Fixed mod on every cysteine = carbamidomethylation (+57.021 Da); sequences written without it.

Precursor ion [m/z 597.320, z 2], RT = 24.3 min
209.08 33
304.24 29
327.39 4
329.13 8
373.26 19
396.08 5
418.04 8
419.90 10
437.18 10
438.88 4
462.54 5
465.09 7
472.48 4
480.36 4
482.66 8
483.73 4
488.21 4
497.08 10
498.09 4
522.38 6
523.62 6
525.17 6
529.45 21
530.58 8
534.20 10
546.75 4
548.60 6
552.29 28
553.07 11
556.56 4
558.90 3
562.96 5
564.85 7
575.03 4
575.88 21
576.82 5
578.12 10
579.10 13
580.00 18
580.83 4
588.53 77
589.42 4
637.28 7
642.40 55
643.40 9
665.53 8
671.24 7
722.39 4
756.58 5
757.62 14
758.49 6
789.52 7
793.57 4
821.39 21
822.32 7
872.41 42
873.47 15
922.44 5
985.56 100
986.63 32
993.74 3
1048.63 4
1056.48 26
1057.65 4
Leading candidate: HALDDLGVTPR
Estimated probability: 0.99
Next best: none
Calculated monoisotopic mass: 1192.6200 Da
Protein's organism: Trypanosoma brucei
Residues the ladder does not order: P10-R11
Fragment ions: 209.08 is b2+ | 304.24 is b3-H2O+ | 373.26 is y3+ | 437.18 is b4+ | 529.45 is y5+ | 530.58 is y5+ 13C | 534.20 is b5-H2O+ | 552.29 is b5+ | 588.53 is parent-H2O++ | 642.40 is y6+ | 643.40 is y6+ 13C | 722.39 is b7+ | 757.62 is y7+ | 758.49 is y7+ 13C | 821.39 is b8+ | 822.32 is b8+ 13C | 872.41 is y8+ | 873.47 is y8+ 13C | 922.44 is b9+ | 985.56 is y9+ | 986.63 is y9+ 13C | 1056.48 is y10+ | 1057.65 is y10+ 13C

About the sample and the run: Sample: Trypanosoma brucei. Sample conditions: material: cell lysate; treatment: affinity pull-down with TbUMSBP2 bait; extract: high-salt eluate, SDS-PAGE gel band, tryptic digest. The peptides result from digestion with trypsin. Fragmentation: CID; instrument: LTQ Orbitrap. Low-resolution MS/MS; allow 0.5 m/z on fragment masses.